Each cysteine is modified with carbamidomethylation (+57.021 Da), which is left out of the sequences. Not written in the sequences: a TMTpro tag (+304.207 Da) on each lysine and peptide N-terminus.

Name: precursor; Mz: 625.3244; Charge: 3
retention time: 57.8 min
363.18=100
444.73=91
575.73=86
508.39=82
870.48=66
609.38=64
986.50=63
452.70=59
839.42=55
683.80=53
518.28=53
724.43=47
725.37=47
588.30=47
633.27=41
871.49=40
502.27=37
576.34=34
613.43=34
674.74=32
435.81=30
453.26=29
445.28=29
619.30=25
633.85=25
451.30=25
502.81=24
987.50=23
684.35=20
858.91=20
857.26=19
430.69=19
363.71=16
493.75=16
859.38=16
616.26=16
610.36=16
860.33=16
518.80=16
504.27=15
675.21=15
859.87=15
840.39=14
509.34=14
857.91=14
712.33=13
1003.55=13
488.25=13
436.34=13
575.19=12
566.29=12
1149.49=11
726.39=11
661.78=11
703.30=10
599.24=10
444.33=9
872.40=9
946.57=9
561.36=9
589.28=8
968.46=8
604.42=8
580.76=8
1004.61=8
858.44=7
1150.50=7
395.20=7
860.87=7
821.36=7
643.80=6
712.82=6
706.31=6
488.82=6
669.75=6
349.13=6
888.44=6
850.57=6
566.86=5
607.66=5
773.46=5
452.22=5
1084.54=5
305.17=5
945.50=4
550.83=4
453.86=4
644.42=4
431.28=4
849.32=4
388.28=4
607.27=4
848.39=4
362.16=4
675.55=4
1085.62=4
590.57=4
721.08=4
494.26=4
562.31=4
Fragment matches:
451.30,y1 +K
508.39,y2 +G
609.38,y3 +T
305.17,y3 2+
724.43,y4 +D
839.42,y5 +D
986.50,y6 +F
493.75,y6 2+
1149.49,y7 +Y
575.19,y7 2+
643.80,y8 2+ +H
362.16,b1 +G
588.30,b3 +PE
888.44,b5 +HY
444.73,b5 2+
518.28,b6 2+ +F
633.27,b8 2+ +DD
683.80,b9 2+ +T
712.33,b10 2+ +G
968.46,y6-H2O
435.81,b5-H2O 2+
703.30,b10-H2O 2+
431.28,a2
363.18,b4 2+ or y4 2+
619.30,p-H2O 3+
452.22,y1 isotope
509.34,y2 isotope
589.28,b3 isotope
610.36,y3 isotope
840.39,y5 isotope
987.50,y6 isotope
Best match: GPEHYFDDTGK (0.99)
Modified residues: only the fixed ones
Molecular formula: C72[13C]14H126N16[15N]4O26
Precursor mass error: +0.6 ppm
Matched intensity: 48%
Bond coverage: 9 of 10
Neutral mass: 1872.951 Da

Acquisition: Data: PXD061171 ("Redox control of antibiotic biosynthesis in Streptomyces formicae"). Source organism: Streptomyces formicae. The sample: material: whole-cell biomass; medium: SFM agar; time: 5 days growth. Protein cleavage by trypsin. For these measurements the instrument was Orbitrap Eclipse and fragmentation was done by CID. Fragment m/z values are accurate only to about 0.5.